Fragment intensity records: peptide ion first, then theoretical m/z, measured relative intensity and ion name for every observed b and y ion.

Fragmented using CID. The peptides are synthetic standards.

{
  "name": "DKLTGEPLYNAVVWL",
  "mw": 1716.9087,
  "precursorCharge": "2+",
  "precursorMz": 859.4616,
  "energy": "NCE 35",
  "m_z": [244.13,318.18,357.21,371.19,417.25,458.26,509.27,515.28,516.32,587.36,601.81,644.33,651.34,700.87,701.40,741.38,793.91,864.46,977.55,1017.53,1074.60,1131.57,1202.61,1203.64,1260.66,1301.67,1361.71,1400.74,1474.79,1586.82,1602.89],
  "h": [1,29,1,1,9,3,1,1,2,2,2,39,6,25,25,3,87,1,1,12,36,6,7,5,4,37,2,100,2,1,1],
  "annotation": ["b2","y2","b3","b7++","y3","b4","b9++","b5","y4","y5","b11++","b6","b12++","b13++","y6","b7","b14++","y7","y8","b9","y9","b10","b11","y10","y11","b12","y12","b13","y13","b14","y14"]
}

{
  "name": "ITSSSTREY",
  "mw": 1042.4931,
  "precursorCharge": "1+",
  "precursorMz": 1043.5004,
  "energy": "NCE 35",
  "m_z": [389.20,467.22,476.24,568.27,577.28,655.30,733.38,742.34,829.37,862.43,930.42],
  "h": [2,11,1,14,6,18,93,17,22,100,5],
  "annotation": ["b4","y3","b5","y4","b6","y5","b7","y6","y7","b8","y8"]
}

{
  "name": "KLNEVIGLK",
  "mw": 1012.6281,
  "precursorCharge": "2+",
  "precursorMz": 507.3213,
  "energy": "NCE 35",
  "m_z": [147.11,215.65,242.19,243.14,260.20,265.19,292.67,317.22,349.22,356.23,377.73,386.73,430.30,434.27,443.27,485.27,529.37,584.34,658.41,697.42,754.45,772.46,867.53,885.54],
  "h": [3,1,6,1,3,1,1,19,1,1,1,1,13,1,1,6,16,5,12,12,14,88,32,100],
  "annotation": ["y1","y4++","b2","b4++","y2","y5++","b5++","y3","b6++","b3","b7++","y7++","y4","b8++","y8++","b4","y5","b5","y6","b6","b7","y7","b8","y8"]
}

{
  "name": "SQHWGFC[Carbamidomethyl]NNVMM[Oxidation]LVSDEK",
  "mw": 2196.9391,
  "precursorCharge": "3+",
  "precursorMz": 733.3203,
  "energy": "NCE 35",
  "m_z": [216.10,270.12,276.16,289.15,298.63,353.16,372.17,391.18,419.20,452.18,478.21,484.73,509.20,534.26,539.24,566.22,577.28,591.28,596.26,615.76,648.30,681.28,690.37,743.33,754.80,811.34,830.36,837.40,860.87,903.36,904.39,923.40,961.90,968.44,991.93,1017.40,1026.42,1067.51,1131.44,1181.55,1230.51,1295.60,1361.55],
  "h": [1,1,10,1,1,4,1,8,3,2,39,17,3,5,3,20,23,5,3,51,7,15,26,5,5,18,2,29,36,12,17,5,20,100,5,7,12,18,3,4,7,1,2],
  "annotation": ["b2","b4++","y2","y5++","b5++","b3","b6++","y3","y7++","b7++","y4","y8++","b8++","y9++","b4","b9++","y5","y10++","b5","b10++","y11++","b11++","y6","b6","b12++","b13++","y14++","y7","b14++","b7","b15++","y15++","b16++","y8","y16++","b8","b17++","y9","b9","y10","b10","y11","b11"]
}